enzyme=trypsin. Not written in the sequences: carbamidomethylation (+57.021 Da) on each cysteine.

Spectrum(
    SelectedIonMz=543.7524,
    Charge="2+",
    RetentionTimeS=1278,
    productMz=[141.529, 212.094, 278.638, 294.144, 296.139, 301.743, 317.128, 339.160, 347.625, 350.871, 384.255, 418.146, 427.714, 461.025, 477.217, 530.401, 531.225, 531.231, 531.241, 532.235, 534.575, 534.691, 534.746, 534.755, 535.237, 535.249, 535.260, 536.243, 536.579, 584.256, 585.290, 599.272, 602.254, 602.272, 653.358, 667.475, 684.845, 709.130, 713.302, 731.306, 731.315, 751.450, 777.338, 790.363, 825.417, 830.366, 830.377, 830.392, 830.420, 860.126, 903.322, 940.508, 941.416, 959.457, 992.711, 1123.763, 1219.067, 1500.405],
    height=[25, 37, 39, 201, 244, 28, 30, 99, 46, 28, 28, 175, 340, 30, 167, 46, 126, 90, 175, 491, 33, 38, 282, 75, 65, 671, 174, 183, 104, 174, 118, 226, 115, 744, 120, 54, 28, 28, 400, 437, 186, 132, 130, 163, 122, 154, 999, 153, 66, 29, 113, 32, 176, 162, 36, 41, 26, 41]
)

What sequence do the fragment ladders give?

For precursor m/z 543.7524 and charge 2+: neutral mass 1085.490 Da.

y-ion series, C-terminus onward, starting at 19.018 (water plus a proton):
y 418.146: +399.128 = an unassigned stretch
y 531.231: +113.085 = L/I
y 602.272: +71.041 = A
y 731.315: +129.043 = E
y 830.377: +99.062 = V
Spacing between the final y ion and MH+: 256.12 = tentatively Q + Q

Reading, N- to C-terminus: [256.12]VEAL[399.128] (unresolved stretches are given as masses). Mass does not tell L from I, so L stands for either.

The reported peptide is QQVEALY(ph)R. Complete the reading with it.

Gap 256.12 -> QQ (256.117)
Gap 399.128 -> Y(ph)R (399.131)
Whole peptide: calculated 1085.491 Da, measured 1085.490.

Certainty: 99%
Fragment ions:
  418.146 y2
  531.231 y3
  602.272 y4
  731.315 y5
  830.377 y6
  584.256 y4-H2O
  713.302 y5-H2O
  941.416 y7-NH3
  339.160 b3-NH3
  534.746 precursor-H2O++
  535.237 precursor-NH3++